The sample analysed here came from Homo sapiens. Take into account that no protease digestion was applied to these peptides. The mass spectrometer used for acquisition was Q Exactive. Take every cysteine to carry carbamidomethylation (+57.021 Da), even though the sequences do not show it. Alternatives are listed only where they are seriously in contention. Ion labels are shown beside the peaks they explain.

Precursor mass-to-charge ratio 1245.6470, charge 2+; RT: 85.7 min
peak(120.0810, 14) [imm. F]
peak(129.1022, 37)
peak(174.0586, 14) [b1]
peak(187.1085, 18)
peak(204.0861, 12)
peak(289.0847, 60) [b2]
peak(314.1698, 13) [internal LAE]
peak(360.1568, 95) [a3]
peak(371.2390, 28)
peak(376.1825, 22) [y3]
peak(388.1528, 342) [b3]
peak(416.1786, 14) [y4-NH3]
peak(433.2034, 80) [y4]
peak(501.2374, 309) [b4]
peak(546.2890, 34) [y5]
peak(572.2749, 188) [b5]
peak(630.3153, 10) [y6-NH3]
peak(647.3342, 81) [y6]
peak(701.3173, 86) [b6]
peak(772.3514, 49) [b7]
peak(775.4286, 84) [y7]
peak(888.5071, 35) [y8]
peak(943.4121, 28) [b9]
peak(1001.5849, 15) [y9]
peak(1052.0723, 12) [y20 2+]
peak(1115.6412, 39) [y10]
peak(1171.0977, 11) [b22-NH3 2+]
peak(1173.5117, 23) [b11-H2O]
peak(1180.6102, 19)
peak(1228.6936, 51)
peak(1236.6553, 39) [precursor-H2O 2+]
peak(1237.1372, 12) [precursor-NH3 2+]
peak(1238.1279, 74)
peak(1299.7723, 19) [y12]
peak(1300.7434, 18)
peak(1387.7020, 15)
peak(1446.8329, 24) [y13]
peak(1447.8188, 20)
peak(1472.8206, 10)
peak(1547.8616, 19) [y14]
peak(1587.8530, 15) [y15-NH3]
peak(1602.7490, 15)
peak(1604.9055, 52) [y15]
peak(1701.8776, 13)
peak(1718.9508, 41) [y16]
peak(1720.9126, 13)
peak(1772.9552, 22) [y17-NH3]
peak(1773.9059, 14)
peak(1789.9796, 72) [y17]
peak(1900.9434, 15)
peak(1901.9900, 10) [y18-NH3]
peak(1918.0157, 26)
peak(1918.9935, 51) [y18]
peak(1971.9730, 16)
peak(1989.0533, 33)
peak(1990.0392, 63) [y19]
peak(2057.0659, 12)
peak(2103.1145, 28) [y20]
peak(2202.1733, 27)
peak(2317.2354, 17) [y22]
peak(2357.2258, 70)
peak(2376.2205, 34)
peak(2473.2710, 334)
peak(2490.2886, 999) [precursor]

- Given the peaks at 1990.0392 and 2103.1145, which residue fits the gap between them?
  The gap comes to 113.0753. The residue that fits is leucine or isoleucine (L/I), residue mass 113.0841.

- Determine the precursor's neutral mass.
  2489.279 Da. Working: subtract the proton mass 1.00728 from the m/z, then multiply by 2.

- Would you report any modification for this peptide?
  Yes. Present: acetylation on the N-terminus.

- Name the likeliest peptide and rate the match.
  (ac)-MDVLAEANGTFALNLLKTLGKDN
Certainty: 0.99

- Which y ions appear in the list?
  y3, y4, y5, y6, y7, y8, y9, y10, y12, y13, y14, y15, y16, y17, y18, y19, y20 and y22.

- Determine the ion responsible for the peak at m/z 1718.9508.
  The identity of the m/z 1718.9508 peak is y16: the last 16 residues (NGTFALNLLKTLGKDN), charge 1+.

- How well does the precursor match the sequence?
  Calc. m/z 1245.6491, error -1.7 ppm.

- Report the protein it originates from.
  Serpin B6 (SERPINB6, P35237), residues 1 to 23.